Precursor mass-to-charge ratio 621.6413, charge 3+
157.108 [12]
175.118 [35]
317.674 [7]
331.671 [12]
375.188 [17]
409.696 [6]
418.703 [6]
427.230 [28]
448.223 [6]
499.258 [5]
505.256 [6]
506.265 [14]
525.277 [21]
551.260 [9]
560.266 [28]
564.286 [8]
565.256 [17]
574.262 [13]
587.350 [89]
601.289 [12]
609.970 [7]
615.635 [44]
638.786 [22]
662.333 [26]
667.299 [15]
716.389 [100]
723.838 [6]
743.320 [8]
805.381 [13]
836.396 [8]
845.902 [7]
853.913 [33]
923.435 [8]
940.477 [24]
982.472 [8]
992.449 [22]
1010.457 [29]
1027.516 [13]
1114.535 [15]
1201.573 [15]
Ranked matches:
* RPPSSHSSSSHEGLIER (0.50)
* RPPSSHSSSSHEGLLER (0.50)
The sequence fits with Ile and with Leu.
Ion assignments (best match):
m/z 157.108: y1-H2O
m/z 175.118: y1
m/z 331.671: b6++
m/z 375.188: b7++
m/z 409.696: b8-H2O++
m/z 418.703: b8++
m/z 427.230: y7++
m/z 505.256: y9-H2O++
m/z 525.277: b5
m/z 565.256: b11-H2O++
m/z 574.262: b11++
m/z 587.350: y5
m/z 601.289: y11++
m/z 615.635: precursor-H2O+++
m/z 638.786: b12++
m/z 662.333: b6
m/z 667.299: b13++
m/z 716.389: y6
m/z 723.838: b14++
m/z 805.381: y15++
m/z 836.396: b8
m/z 853.913: y16++
m/z 923.435: b9
m/z 940.477: y8
m/z 982.472: a10
m/z 992.449: b10-H2O
m/z 1010.457: b10
m/z 1027.516: y9
m/z 1114.535: y10
m/z 1201.573: y11

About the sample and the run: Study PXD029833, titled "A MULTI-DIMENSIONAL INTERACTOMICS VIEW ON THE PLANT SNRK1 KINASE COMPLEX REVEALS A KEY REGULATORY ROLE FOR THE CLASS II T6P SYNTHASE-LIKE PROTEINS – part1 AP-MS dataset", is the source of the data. The biological material was derived from Arabidopsis thaliana. The protease here was trypsin.